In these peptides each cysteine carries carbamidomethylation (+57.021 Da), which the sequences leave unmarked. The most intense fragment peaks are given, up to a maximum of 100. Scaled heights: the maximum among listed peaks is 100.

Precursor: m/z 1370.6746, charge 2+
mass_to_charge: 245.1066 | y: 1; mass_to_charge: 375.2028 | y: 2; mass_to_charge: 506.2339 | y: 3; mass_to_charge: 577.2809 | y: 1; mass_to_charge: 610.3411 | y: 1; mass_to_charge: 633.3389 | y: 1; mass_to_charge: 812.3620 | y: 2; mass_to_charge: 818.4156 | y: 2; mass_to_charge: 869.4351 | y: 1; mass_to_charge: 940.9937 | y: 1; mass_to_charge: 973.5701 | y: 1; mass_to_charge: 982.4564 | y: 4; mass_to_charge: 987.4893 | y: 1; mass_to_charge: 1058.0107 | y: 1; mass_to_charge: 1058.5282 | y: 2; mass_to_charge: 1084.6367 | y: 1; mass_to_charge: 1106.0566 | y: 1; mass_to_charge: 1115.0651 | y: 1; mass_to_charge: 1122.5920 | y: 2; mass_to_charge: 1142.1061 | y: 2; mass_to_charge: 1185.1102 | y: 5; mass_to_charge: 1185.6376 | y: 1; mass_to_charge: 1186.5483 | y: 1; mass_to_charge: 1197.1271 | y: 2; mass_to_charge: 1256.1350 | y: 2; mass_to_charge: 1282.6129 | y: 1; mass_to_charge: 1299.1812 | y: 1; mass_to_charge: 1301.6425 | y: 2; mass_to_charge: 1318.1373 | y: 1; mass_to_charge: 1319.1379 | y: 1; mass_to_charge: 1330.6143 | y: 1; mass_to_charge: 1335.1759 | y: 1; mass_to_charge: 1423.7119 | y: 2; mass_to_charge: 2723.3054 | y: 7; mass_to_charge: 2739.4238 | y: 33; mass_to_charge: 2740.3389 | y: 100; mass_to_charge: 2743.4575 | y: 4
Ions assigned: 375.2028 y3 | 506.2339 y4 | 577.2809 y5 | 812.3620 b8 | 818.4156 y8 | 982.4564 b10 | 2740.3389 prec
Assignment: DDAAPVGWAVSTQPVPYPAAVAAMEAR - 60%

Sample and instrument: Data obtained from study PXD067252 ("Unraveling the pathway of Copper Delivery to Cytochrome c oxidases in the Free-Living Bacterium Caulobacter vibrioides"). The sample was obtained from Caulobacter vibrioides NA1000. Experimental condition: strain: NA1000; material: whole cells. Digest: trypsin. The instrument in this experiment was timsTOF Pro.